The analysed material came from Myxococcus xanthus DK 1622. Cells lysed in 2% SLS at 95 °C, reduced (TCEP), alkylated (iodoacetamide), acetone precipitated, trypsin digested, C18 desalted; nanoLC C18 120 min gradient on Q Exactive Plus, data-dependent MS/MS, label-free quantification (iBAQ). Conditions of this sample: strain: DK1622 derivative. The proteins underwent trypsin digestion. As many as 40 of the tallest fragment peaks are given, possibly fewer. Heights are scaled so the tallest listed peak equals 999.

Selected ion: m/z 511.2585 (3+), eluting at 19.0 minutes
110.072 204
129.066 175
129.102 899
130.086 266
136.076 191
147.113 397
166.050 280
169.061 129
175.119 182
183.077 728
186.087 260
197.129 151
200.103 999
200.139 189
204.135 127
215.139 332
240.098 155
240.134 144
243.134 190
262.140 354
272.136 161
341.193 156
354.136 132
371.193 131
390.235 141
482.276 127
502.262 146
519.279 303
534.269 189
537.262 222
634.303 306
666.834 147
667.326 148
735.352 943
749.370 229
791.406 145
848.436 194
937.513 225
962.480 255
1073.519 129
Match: AQLEQNITDEKDK
How sure: 0.99
Calculated monoisotopic mass: 1530.7526 Da; Backbone bonds with an ion: 9 of 12; From protein: Uncharacterized protein (MXAN_5727, Q1D0F8); Protein positions: 61-73; Protein's organism: Myxococcus xanthus
Fragment matches: 129.102 = y1-H2O, 130.086 = y1-NH3, 147.113 = y1, 183.077 = b2-NH3, 197.129 = IT-H2O internal, 200.103 = b2, 215.139 = IT internal, 243.134 = LE internal, 262.140 = y2, 371.193 = QLE internal, 390.235 = y3, 519.279 = y4, 537.262 = y9-NH3++, 634.303 = y5, 666.834 = y11++, 735.352 = y6, 848.436 = y7, 962.480 = y8, 1073.519 = y9-NH3